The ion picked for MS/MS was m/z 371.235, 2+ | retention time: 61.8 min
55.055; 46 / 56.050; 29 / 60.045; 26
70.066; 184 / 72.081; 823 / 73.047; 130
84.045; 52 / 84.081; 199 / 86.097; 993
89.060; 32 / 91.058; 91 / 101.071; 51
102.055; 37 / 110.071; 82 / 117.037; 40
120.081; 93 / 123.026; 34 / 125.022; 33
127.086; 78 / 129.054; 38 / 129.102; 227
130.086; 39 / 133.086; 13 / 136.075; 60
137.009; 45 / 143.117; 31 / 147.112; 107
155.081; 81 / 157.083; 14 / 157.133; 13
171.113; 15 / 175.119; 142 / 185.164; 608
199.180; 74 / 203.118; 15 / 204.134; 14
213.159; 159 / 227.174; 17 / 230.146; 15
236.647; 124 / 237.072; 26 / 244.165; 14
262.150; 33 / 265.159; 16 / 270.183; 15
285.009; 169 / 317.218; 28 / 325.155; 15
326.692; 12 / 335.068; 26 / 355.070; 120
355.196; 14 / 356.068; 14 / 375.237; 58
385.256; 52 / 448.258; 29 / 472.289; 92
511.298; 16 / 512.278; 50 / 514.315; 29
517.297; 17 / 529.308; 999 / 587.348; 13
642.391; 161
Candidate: VLGPLSR (very strong, 99%)
Explained intensity: 68%
Neutral mass: 740.455 Da
Fragment ions:
- y(5), 529.308
- Imm-L/I, 86.097
- Imm-V, 72.081
- a(2), 185.164
- Imm-P, 70.066
- y(6), 642.391
- b(2), 213.159
- y(1), 175.119
- y(4)^2+, 236.647
- y(4), 472.289
- int. GP, 155.081
- int. GP-CO, 127.086
- y(3), 375.237
- y(5)-NH3, 512.278
- y(2), 262.150
- int. LG-CO, 143.117
- Imm-S, 60.045
- y(5)-H2O, 511.298
- y(5)^2+, 265.159
- b(3), 270.183
- int. LG, 171.113
- int. GPLS, 355.196

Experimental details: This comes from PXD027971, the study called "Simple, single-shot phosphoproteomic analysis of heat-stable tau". The study's record names Macaca mulatta and Rattus norvegicus. Conditions of this sample: material: dorsolateral prefrontal cortex; time: 25.3 years of age; age group: aged; extract: heat-stable fraction, total lysate (unenriched). Protein digestion was performed with trypsin. Measured on Q Exactive.